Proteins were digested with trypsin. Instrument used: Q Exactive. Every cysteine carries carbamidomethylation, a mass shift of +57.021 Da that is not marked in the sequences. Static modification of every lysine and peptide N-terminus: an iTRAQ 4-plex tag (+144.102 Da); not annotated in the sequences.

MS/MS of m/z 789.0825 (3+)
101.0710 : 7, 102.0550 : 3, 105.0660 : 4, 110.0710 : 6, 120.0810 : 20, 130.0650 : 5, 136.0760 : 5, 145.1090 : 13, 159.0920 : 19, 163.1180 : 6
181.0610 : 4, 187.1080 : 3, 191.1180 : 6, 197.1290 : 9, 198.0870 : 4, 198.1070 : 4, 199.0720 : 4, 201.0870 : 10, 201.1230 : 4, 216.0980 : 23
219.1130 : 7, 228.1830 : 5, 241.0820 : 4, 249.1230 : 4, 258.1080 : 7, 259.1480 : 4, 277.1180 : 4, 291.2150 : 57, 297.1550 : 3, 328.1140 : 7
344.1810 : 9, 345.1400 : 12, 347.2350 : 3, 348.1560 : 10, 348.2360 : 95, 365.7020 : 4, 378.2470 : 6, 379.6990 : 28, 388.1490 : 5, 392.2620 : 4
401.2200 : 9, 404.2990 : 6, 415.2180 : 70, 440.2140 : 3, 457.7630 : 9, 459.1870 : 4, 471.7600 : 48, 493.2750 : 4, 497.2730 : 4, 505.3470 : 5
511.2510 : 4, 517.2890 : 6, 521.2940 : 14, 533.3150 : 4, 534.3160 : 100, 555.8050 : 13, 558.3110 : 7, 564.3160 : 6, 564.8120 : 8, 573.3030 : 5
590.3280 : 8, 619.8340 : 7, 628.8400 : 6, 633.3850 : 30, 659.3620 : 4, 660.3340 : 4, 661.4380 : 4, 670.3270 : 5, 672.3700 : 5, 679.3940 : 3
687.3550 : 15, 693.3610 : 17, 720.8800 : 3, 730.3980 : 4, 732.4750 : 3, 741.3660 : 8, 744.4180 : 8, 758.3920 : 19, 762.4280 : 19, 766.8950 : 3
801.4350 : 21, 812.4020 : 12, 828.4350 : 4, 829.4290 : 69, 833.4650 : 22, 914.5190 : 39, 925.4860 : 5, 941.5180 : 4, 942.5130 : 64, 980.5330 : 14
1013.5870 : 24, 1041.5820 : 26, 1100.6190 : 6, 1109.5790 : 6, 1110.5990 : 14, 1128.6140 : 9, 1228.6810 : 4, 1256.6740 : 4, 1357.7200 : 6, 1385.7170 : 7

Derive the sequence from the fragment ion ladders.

The precursor m/z of 789.0825 at charge 3+ translates to a neutral mass of 2364.226 Da.

y series (read from the C-terminus; start 19.018, water plus a proton):
y1 291.2150: +272.1972 = K(+144.10)
y2 348.2360: +57.0210 = G
y3 534.3160: +186.0800 = W
y4 633.3850: +99.0690 = V
y5 762.4280: +129.0430 = E
y6 833.4650: +71.0370 = A
y7 980.5330: +147.0680 = F
y8 1109.5790: +129.0460 = E
Going from the last y ion to the whole peptide (MH+): 1255.65 = a stretch that the mass alone does not identify

b ladder (N-terminus first), start = proton (1.007):
b? 558.3110: +557.3037 = a stretch that the mass alone does not identify
b? 687.3550: +129.0440 = E
b? 758.3920: +71.0370 = A
b? 829.4290: +71.0370 = A
b? 942.5130: +113.0840 = L/I
b? 1041.5820: +99.0690 = V
b? 1128.6140: +87.0320 = S
b? 1256.6740: +128.0600 = Q
b? 1385.7170: +129.0430 = E

Result: <gap 557.3037>EAALVSQEFAEVWGK, incomplete where a mass is shown. Any L could be I.

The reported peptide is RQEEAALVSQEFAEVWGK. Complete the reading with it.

(itraq4)-RQE weighs 557.304, for the gap of 557.3037.
Total: 2364.232 Da calculated, 2364.226 Da from the precursor.

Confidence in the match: confident
What each peak is: 291.2150: y1, 348.2360: y2, 534.3160: y3, 633.3850: y4, 762.4280: y5, 833.4650: y6, 980.5330: y7, 1109.5790: y8, 558.3110: b3, 687.3550: b4, 344.1810: b4^2+, 758.3920: b5, 379.6990: b5^2+, 829.4290: b6, 415.2180: b6^2+, 942.5130: b7, 471.7600: b7^2+, 1041.5820: b8, 521.2940: b8^2+, 1128.6140: b9, 564.8120: b9^2+, 1256.6740: b10, 628.8400: b10^2+, 1385.7170: b11, 693.3610: b11^2+, 766.8950: b12^2+, 517.2890: y3-NH3, 259.1480: y3-NH3^2+, 744.4180: y5-H2O, 670.3270: b4-NH3, 741.3660: b5-NH3, 812.4020: b6-NH3, 925.4860: b7-NH3, 1110.5990: b9-H2O, 555.8050: b9-H2O^2+, 619.8340: b10-H2O^2+, 659.3620: a4, 730.3980: a5, 801.4350: a6, 914.5190: a7, 1013.5870: a8, 1100.6190: a9, 1228.6810: a10, 1357.7200: a11, 187.1080: int. VS, 191.1180: int. FA-CO, 198.0870: int. SQ-H2O, 201.0870: int. EA, 216.0980: int. SQ, 219.1130: int. FA, 249.1230: int. EF-CO, 258.1080: int. QE, 277.1180: int. EF, 345.1400: int. SQE, 348.1560: int. EFA, 101.0710: imm Q, 102.0550: imm E, 120.0810: imm F, 159.0920: imm W, 145.1090: cleaved tag